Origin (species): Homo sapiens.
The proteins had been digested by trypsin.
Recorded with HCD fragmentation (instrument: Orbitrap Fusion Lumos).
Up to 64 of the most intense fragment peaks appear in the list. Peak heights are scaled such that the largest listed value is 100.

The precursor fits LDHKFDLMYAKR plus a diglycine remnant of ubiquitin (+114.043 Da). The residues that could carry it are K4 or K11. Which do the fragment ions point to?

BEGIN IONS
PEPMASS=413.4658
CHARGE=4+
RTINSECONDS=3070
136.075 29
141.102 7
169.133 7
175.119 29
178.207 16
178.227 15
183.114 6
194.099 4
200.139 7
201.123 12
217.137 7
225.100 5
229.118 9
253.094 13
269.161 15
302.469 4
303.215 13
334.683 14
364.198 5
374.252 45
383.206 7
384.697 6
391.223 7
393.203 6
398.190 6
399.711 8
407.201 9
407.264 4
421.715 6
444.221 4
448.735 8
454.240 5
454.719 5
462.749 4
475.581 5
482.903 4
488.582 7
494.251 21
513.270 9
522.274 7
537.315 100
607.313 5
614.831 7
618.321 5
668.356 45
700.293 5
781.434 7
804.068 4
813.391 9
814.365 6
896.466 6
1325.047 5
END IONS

The site is K4: LDHK[GG]FDLMYAKR. y3 at 374.252, y4 at 537.315 and y5 at 668.356: consistent with K4, not with K11.

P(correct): 0.99
Fragment annotation: y1 = 175.12; y2 = 303.22; y3 = 374.25; y4 = 537.32; y4²⁺ = 269.16; y5 = 668.36; y5²⁺ = 334.68; y6 = 781.43; y6²⁺ = 391.22; y7 = 896.47; y7²⁺ = 448.74; y8²⁺ = 522.27; b2 = 229.12; y8-H2O²⁺ = 513.27; a2 = 201.12; internal AK = 200.14; internal DH-CO = 225.10; internal DH = 253.09; internal K[GG]FDL = 618.32; imm. Y = 136.08